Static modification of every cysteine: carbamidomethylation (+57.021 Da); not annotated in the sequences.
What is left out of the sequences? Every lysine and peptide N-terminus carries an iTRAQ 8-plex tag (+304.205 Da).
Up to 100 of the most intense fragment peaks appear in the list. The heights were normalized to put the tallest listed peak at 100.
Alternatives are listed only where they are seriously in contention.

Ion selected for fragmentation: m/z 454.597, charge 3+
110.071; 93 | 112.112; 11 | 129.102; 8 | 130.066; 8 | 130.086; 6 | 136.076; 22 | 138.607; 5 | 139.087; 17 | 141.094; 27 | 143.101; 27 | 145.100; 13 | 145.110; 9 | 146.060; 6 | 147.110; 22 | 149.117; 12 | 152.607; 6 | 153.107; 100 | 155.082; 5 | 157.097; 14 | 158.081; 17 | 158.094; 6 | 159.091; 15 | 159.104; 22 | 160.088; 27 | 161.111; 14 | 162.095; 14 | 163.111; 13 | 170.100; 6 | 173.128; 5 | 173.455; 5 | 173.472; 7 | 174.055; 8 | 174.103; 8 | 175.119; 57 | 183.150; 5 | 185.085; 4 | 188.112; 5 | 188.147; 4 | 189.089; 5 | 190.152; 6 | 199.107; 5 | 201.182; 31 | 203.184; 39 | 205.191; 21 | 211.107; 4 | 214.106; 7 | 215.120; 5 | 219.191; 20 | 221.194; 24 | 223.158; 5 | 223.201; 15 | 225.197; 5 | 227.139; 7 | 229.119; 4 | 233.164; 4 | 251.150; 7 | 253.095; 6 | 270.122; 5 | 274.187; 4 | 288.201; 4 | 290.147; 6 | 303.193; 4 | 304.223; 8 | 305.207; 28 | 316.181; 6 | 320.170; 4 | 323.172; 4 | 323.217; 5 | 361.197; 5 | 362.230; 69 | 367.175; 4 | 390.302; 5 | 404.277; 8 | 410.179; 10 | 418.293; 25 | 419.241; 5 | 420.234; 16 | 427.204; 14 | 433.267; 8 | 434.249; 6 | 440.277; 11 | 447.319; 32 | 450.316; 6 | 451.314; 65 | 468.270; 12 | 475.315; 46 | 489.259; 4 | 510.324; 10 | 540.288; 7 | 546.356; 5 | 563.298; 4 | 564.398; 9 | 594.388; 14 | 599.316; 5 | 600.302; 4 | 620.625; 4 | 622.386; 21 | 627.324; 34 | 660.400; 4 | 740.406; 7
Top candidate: GLFISIHDR (almost certain)
Mods: only the fixed ones; Formula: C55[13C]7H100N17[15N]O16; Precursor neutral mass: 1360.769 Da; Residues whose order the peaks leave open: none
Fragment assignments:
m/z 175.119: y1
m/z 290.147: y2
m/z 427.204: y3
m/z 214.106: y3++
m/z 540.288: y4
m/z 627.324: y5
m/z 740.406: y6
m/z 362.230: b1
m/z 475.315: b2
m/z 622.386: b3
m/z 158.094: y1-NH3
m/z 410.179: y3-NH3
m/z 447.319: a2
m/z 594.388: a3
m/z 110.071: immonium H

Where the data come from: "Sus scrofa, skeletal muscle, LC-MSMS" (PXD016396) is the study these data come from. Source organism: Sus scrofa domesticus. Recorded for this sample: run type: fraction series; strain: Duroc x Landrace x Large White crossbred; material: longissimus dorsi skeletal muscle; multiplexed diets: control (1.31% lysine), lysine deficiency (0.83% lysine), lysine rescue, pooled reference; fraction: 8. Proteins were subjected to digestion with trypsin. The spectra come from Orbitrap Fusion, and fragmentation was by HCD.